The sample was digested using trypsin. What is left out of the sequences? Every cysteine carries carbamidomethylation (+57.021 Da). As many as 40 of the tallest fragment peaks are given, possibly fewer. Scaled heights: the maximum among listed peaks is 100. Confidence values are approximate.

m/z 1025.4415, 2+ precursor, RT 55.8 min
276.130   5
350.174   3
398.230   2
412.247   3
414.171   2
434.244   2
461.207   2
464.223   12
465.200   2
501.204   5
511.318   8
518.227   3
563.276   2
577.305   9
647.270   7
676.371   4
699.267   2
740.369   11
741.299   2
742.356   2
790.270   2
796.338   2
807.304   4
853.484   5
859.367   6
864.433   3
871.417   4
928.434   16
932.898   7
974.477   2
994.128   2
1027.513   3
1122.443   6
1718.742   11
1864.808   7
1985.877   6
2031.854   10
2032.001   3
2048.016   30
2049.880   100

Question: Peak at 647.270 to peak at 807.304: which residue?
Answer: The gap amounts to 160.034; the matching residue is cysteine (C) with carbamidomethylation at residue mass 160.031.

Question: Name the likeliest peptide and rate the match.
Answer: ANFQGECSEVGMYLAM(+15.99)AR (firm)

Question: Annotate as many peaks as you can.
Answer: 464.223 -> y4, 577.305 -> y5, 740.369 -> y6, 871.417 -> y7, 928.434 -> y8, 1027.513 -> y9, 859.367 -> y15(2+), 1864.808 -> y16, 932.898 -> y16(2+), 461.207 -> b4, 518.227 -> b5, 647.270 -> b6, 807.304 -> b7, 1122.443 -> b10, 676.371 -> y6-64, 864.433 -> y8-64, 501.204 -> b5-17, 790.270 -> b7-17, 2049.880 -> prec

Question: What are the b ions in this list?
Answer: b4, b5, b6, b7 and b10.